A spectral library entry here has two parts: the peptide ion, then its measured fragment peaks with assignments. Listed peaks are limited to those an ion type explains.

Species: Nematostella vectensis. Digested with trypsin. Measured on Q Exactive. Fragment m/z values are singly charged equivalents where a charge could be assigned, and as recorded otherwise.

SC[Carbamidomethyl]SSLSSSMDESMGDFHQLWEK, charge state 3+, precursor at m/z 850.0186
201.124 (104) int SL
220.075 (154) a2
248.070 (586) b2
258.145 (115) y2-H2O
276.155 (164) y2
317.089 (107) b3-H2O
335.102 (161) b3
404.123 (227) b4-H2O
462.234 (344) y3
575.320 (273) y4
703.377 (211) y5
987.501 (287) y7
1102.526 (127) y8
1159.558 (723) y9
1290.596 (272) y10
1377.625 (556) y11
1506.673 (277) y12
1621.693 (388) y13
1752.730 (237) y14
1839.762 (395) y15
1926.801 (452) y16
1995.819 (187) y17-H2O
2013.824 (999) y17
2126.898 (160) y18
2213.951 (328) y19
2300.979 (532) y20
Posterior probability: 0.99

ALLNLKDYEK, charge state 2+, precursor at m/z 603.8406
84.045 (70) imm(E-H2O)
84.081 (350) imm(K-NH3)
86.097 (999) imm(L/I)
88.040 (43) imm(D)
102.055 (56) imm(E)
129.102 (575) y1-H2O
130.086 (233) y1-NH3
136.076 (177) imm(Y)
147.113 (336) y1
157.134 (693) a2
185.128 (558) b2
200.139 (41) int LN-CO
228.134 (180) int LN
258.144 (84) y2-H2O
276.155 (61) y2
298.211 (86) b3
412.255 (55) b4
439.220 (121) y3
446.724 (49) y7-NH3++
554.246 (149) y4
682.339 (197) y5
768.459 (55) b7
795.423 (158) y6
892.440 (56) y7-NH3
909.469 (430) y7
1022.552 (753) y8
1135.635 (119) y9
Posterior probability: 0.99

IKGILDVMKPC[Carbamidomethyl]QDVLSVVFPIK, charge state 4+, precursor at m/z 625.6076
173.129 (60) int LS-CO
183.149 (172) int PI-CO
187.108 (111) int SV
201.123 (69) int LS
211.144 (99) int PI
242.186 (106) b2
245.129 (72) int FP
258.091 (54) int PC[Carbamidomethyl]
282.182 (56) b3-NH3
286.176 (84) int SVV
357.249 (704) y3
412.292 (81) b4
501.176 (223) int PC[Carbamidomethyl]QD
504.317 (400) y4
525.375 (56) b5
600.245 (49) int PC[Carbamidomethyl]QDV
603.386 (440) y5
640.401 (210) b6
702.457 (192) y6
739.470 (196) b7
789.487 (797) y7
902.570 (400) y8
1383.752 (70) b12
1498.773 (999) b13
1569.844 (144) a14
1597.841 (240) b14
1779.938 (93) b16-H2O
1797.945 (48) b16
Posterior probability: 0.99

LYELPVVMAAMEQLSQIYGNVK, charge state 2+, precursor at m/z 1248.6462
197.129 (114) int PV
242.148 (57) int QL
249.160 (565) a2
277.156 (570) b2
296.198 (161) int PVV
406.197 (999) b3
417.245 (86) y4
498.273 (91) int PVVMA
519.287 (113) b4
569.310 (160) int PVVMAA
580.308 (487) y5
693.392 (121) y6
821.453 (76) y7
908.487 (310) y8
1021.578 (100) y9
1149.636 (92) y10
1278.677 (412) y11
1409.693 (255) y12
1480.752 (509) y13
1551.774 (622) y14
1682.824 (659) y15
1781.894 (342) y16
1978.022 (991) y18
Posterior probability: 0.99